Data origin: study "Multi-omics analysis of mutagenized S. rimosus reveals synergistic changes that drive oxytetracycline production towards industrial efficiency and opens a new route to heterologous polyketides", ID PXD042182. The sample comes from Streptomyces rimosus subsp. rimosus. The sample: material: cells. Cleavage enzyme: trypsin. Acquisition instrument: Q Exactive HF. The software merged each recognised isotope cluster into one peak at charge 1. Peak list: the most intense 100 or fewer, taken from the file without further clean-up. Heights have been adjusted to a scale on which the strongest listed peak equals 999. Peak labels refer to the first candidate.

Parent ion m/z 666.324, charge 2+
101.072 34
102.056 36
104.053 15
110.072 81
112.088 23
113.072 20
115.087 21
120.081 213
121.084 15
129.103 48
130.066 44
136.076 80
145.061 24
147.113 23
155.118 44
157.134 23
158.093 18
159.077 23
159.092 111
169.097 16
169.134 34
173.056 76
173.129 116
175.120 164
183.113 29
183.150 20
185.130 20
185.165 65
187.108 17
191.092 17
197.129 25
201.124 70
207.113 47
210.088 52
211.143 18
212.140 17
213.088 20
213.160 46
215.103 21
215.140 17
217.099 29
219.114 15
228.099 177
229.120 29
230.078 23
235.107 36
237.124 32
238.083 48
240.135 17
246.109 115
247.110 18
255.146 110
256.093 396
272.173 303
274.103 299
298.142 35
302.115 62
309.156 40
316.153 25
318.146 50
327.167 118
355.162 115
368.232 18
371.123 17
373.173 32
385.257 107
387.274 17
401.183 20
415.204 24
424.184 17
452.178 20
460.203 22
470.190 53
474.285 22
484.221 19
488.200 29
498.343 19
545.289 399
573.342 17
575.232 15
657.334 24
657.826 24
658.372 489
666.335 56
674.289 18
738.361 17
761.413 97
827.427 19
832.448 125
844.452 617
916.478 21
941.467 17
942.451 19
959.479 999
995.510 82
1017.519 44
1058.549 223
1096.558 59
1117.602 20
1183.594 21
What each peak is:
175.120 → y1
272.173 → y2
385.257 → y3
545.289 → y4
658.372 → y5
844.452 → y6
959.479 → y7
1058.549 → y8
173.056 → b2
274.103 → b3
373.173 → b4
488.200 → b5
158.093 → y1-NH3
255.146 → y2-NH3
368.232 → y3-NH3
827.427 → y6-NH3
941.467 → y7-H2O
942.451 → y7-NH3
256.093 → b3-H2O
355.162 → b4-H2O
470.190 → b5-H2O
145.061 → a2
246.109 → a3
460.203 → a5
159.077 → int. GT
173.129 → int. TV-CO
183.113 → int. TV-H2O
183.150 → int. LP-CO
187.108 → int. VD-CO
201.124 → int. TV
211.143 → int. LP
215.103 → int. VD
298.142 → int. TVD-H2O
302.115 → int. DW
316.153 → int. TVD
401.183 → int. VDW
575.232 → int. DWLC(+57.02)
112.088 → R-NH3 immonium
159.092 → W immonium
247.110 → a3 M+1
Best hit: DGTVDWLC(+57.02)LPR, probability 99%
Elemental formula: C58H90N16O18S
Monoisotopic mass: 1330.6340 Da
Matched intensity: 68%
Protein match: Trehalase (SRIMR7_32315, A0ABY3Z963)
Position in protein: 45-55
Protein's organism: Streptomyces rimosus
Neutral mass: 1330.633 Da